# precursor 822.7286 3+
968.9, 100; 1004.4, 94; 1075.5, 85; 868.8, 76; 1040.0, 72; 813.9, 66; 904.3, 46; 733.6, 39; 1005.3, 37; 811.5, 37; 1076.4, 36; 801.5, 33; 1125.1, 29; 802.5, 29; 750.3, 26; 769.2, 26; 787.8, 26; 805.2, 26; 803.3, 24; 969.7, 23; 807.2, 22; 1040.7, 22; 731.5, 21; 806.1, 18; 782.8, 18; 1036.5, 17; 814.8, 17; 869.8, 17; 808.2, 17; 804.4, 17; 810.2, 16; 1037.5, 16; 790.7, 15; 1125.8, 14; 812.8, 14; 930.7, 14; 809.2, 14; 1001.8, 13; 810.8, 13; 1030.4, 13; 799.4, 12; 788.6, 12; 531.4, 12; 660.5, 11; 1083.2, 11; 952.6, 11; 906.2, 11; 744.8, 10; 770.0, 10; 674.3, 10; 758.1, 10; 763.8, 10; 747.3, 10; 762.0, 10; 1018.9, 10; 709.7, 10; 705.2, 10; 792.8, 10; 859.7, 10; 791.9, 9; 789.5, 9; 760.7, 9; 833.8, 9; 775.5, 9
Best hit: AFVAAAEAAQAGAESTKDM[Oxidation]QAQAGR
Reliability: very likely, 90%
Formula: C101H164N32O38S
Theoretical neutral mass: 2465.1605 Da
Mass error: +1.4 ppm
Bonds covered: 7 of 24
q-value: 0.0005
Measured neutral mass: 2465.164 Da
Assignments:
968.9, 100 "y19++"; 1004.4, 94 "y20++"; 1075.5, 85 "y22++"; 868.8, 76 "y17++"; 1040.0, 72 "n/a"; 813.9, 66 "n/a"; 904.3, 46 "y18++"; 733.6, 39 "y14++"; 1005.3, 37 "n/a"; 811.5, 37 "n/a"; 1076.4, 36 "n/a"; 801.5, 33 "n/a"; 1125.1, 29 "n/a"; 802.5, 29 "n/a"; 750.3, 26 "n/a"; 769.2, 26 "n/a"; 787.8, 26 "b17++"; 805.2, 26 "n/a"; 803.3, 24 "n/a"; 969.7, 23 "n/a"; 807.2, 22 "n/a"; 1040.7, 22 "n/a"; 731.5, 21 "b8+"; 806.1, 18 "n/a"; 782.8, 18 "n/a"; 1036.5, 17 "n/a"; 814.8, 17 "n/a"; 869.8, 17 "n/a"; 808.2, 17 "n/a"; 804.4, 17 "n/a"; 810.2, 16 "n/a"; 1037.5, 16 "n/a"; 790.7, 15 "n/a"; 1125.8, 14 "n/a"; 812.8, 14 "n/a"; 930.7, 14 "n/a"; 809.2, 14 "n/a"; 1001.8, 13 "n/a"; 810.8, 13 "n/a"; 1030.4, 13 "n/a"; 799.4, 12 "n/a"; 788.6, 12 "n/a"; 531.4, 12 "b6+"; 660.5, 11 "n/a"; 1083.2, 11 "n/a"; 952.6, 11 "n/a"; 906.2, 11 "n/a"; 744.8, 10 "n/a"; 770.0, 10 "n/a"; 674.3, 10 "n/a"; 758.1, 10 "n/a"; 763.8, 10 "n/a"; 747.3, 10 "n/a"; 762.0, 10 "n/a"; 1018.9, 10 "n/a"; 709.7, 10 "n/a"; 705.2, 10 "n/a"; 792.8, 10 "n/a"; 859.7, 10 "n/a"; 791.9, 9 "n/a"; 789.5, 9 "n/a"; 760.7, 9 "n/a"; 833.8, 9 "n/a"; 775.5, 9 "n/a"

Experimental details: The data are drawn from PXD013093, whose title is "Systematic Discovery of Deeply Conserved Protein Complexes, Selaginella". Source species: Selaginella moellendorffii. Protein cleavage by trypsin. The instrument in this experiment was Orbitrap Fusion Lumos. The fragment scans are low resolution (about ±0.5 m/z).